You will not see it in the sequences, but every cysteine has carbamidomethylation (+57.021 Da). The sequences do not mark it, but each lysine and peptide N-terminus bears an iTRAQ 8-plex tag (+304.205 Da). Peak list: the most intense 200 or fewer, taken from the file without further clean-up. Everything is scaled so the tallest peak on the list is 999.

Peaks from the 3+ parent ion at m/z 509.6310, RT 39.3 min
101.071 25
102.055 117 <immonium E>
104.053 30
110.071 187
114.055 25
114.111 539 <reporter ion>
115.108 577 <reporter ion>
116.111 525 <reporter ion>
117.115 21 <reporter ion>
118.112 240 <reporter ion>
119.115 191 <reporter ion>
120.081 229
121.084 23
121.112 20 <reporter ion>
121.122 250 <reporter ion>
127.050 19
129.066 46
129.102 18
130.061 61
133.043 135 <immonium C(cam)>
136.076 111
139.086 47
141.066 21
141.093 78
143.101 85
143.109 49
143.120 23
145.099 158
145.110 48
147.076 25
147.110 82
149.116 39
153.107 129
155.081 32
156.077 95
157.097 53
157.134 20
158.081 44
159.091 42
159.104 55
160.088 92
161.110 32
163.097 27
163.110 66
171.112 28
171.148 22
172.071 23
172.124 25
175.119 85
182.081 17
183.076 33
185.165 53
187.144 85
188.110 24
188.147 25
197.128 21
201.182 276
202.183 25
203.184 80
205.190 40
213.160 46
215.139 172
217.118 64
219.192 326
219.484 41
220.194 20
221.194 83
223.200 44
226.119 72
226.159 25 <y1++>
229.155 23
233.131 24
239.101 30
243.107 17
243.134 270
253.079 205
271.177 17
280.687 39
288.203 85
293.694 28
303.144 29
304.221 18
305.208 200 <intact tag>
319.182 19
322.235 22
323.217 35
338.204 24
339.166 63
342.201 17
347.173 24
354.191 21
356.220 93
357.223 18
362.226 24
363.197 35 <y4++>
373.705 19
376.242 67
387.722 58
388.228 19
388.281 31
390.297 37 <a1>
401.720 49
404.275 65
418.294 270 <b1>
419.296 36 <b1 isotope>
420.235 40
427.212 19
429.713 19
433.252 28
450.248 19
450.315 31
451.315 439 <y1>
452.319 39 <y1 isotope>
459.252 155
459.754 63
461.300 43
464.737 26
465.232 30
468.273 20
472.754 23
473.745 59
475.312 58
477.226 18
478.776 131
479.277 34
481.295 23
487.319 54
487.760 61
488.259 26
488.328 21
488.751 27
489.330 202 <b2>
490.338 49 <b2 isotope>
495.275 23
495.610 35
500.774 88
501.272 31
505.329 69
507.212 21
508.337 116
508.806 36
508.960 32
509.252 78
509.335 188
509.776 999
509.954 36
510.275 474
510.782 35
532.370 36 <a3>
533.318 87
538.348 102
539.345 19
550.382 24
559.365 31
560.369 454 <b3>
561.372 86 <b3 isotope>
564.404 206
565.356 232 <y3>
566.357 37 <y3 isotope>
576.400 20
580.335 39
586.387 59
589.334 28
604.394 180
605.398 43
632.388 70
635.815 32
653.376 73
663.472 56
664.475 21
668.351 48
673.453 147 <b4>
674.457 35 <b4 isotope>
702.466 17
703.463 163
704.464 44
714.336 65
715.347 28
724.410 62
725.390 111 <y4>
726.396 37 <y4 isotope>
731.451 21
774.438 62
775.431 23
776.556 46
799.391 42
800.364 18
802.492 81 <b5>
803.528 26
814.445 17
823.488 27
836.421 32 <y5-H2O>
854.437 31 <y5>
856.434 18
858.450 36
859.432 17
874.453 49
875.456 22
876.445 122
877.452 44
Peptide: LAALECGGK (high)
Modified residues: only the fixed ones | Calculated mass: 1525.8748 Da | Mass error: -2.4 ppm | Explained intensity: 33% | Protein: Elongation factor 1-delta protein (C7M84_015318, A0A3R7LWV0) | Residues: 191-199 | Order not fixed by the main ion series: none

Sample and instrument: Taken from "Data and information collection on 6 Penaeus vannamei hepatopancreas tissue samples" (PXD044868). Taxon: Penaeus vannamei. The sample: material: hepatopancreas; treatment: white spot syndrome virus infection; time: 12 h post infection. The proteins had been digested by trypsin. Recorded on Q Exactive HF.